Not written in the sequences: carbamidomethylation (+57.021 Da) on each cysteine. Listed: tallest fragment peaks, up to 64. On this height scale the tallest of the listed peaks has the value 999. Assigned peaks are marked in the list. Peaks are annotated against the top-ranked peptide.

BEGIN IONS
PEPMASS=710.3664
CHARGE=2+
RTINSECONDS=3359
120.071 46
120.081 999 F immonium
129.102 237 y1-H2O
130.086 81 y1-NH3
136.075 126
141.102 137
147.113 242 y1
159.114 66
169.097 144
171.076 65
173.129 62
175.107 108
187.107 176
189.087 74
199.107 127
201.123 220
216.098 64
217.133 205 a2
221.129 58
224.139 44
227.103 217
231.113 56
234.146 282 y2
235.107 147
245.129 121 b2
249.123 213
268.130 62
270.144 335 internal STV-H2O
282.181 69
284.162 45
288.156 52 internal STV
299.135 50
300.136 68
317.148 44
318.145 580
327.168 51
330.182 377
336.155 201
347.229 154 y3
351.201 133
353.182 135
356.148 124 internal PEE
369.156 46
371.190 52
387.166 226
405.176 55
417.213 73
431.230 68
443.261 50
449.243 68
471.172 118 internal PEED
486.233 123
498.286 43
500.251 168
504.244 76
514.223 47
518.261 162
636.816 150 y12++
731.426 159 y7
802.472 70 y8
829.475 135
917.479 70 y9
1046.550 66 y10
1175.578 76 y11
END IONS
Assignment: FPEEDAPSTVLSK
Posterior probability: 90%
Formula: C63H98N14O23 | Cleavages seen: 9 of 12 | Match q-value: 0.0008 | Taxon: Felis catus | Neutral mass: 1418.718 Da | Order not shown by the fragments: P7-V10

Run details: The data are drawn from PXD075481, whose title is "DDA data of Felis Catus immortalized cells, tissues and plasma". The biological material was derived from Felis catus. Recorded for this sample: material: brain tissue; health: healthy. Enzymatic digestion was performed using trypsin. For these measurements the instrument was Q Exactive HF and fragmentation was done by HCD.